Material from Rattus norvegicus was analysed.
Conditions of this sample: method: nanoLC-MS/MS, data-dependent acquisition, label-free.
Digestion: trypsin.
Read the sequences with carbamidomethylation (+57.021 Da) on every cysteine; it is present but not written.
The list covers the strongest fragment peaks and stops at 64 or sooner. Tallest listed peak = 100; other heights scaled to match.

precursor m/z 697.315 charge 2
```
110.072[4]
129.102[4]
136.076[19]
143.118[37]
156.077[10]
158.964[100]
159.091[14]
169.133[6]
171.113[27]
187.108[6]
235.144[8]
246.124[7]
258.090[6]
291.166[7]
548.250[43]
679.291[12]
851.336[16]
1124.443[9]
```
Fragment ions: y3 = 291.166, y5 = 548.250, y6 = 679.291, y8 = 851.336, y10 = 1124.443, b2 = 171.113, y1-H2O = 129.102, a2 = 143.118, int VS = 187.108, int PC = 258.090, W immonium = 159.091
Possible peptides:
  GIVSWGDMPCGSK	0.99
Mods: only the fixed ones; Formula: C59H92N16O19S2; Matched intensity: 54%; From protein: Kallikrein i (Klk6, A0A1R3UDT9); Location: 225-237; Neutral mass: 1392.615 Da